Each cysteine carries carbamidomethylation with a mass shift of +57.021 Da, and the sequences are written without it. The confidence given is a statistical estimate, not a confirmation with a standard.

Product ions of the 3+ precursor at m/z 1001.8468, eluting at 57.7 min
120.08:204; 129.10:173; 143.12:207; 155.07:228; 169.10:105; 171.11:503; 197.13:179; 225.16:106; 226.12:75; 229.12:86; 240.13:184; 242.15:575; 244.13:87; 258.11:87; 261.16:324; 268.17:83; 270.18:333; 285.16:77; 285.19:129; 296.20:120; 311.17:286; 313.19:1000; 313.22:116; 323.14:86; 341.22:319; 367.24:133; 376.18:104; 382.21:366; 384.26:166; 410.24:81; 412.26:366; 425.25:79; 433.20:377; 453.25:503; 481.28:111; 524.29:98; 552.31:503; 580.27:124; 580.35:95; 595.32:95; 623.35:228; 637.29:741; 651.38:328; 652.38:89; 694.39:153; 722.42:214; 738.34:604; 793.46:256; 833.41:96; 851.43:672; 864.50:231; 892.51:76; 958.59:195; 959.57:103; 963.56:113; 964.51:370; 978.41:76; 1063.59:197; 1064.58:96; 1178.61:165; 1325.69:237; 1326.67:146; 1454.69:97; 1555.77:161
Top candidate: VAVAAPAAAAAVVEEQTEFDVILTGFGDNK (secure)
PTMs: none | Formula: C134H211N33O45 | Error: -1.7 ppm | Matched intensity: 75% | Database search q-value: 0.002 | Stretches of unproven order: V1-A2, P6-A7, V13-Q16, T17-E18, N29-K30
Peak assignments:
120.08:204 (imm(F)); 129.10:173 (y1-H2O); 143.12:207 (a2); 155.07:228 (n/a); 169.10:105 (internal-AP); 171.11:503 (b2); 197.13:179 (n/a); 225.16:106 (n/a); 226.12:75 (n/a); 229.12:86 (internal-VE); 240.13:184 (internal-AAP); 242.15:575 (internal-AVA); 244.13:87 (y2-NH3); 258.11:87 (internal-EQ); 261.16:324 (y2); 268.17:83 (n/a); 270.18:333 (b3); 285.16:77 (internal-AAAA); 285.19:129 (n/a); 296.20:120 (n/a); 311.17:286 (internal-AAPA); 313.19:1000 (internal-AVAA); 313.22:116 (a4); 323.14:86 (n/a); 341.22:319 (b4); 367.24:133 (n/a); 376.18:104 (y3); 382.21:366 (internal-PAAAA); 384.26:166 (n/a); 410.24:81 (n/a); 412.26:366 (b5); 425.25:79 (n/a); 433.20:377 (y4); 453.25:503 (internal-PAAAAA); 481.28:111 (n/a); 524.29:98 (n/a); 552.31:503 (n/a); 580.27:124 (y5); 580.35:95 (b7); 595.32:95 (n/a); 623.35:228 (n/a); 637.29:741 (y6); 651.38:328 (b8); 652.38:89 (n/a); 694.39:153 (n/a); 722.42:214 (b9); 738.34:604 (y7); 793.46:256 (b10); 833.41:96 (n/a); 851.43:672 (y8); 864.50:231 (b11); 892.51:76 (n/a); 958.59:195 (n/a); 959.57:103 (n/a); 963.56:113 (b12); 964.51:370 (y9); 978.41:76 (n/a); 1063.59:197 (y10); 1064.58:96 (n/a); 1178.61:165 (y11); 1325.69:237 (y12); 1326.67:146 (n/a); 1454.69:97 (n/a); 1555.77:161 (y14)

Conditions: This one is from Methylomonas sp. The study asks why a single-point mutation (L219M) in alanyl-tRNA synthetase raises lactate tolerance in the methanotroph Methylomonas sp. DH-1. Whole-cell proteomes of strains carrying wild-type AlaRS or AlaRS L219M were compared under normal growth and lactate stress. Conditions of this sample: strain: DH-1; material: cells; medium: nitrate mineral salts medium with 20% methane. The protease here was trypsin. Tandem mass spectra were obtained on Q Exactive Plus by means of HCD fragmentation.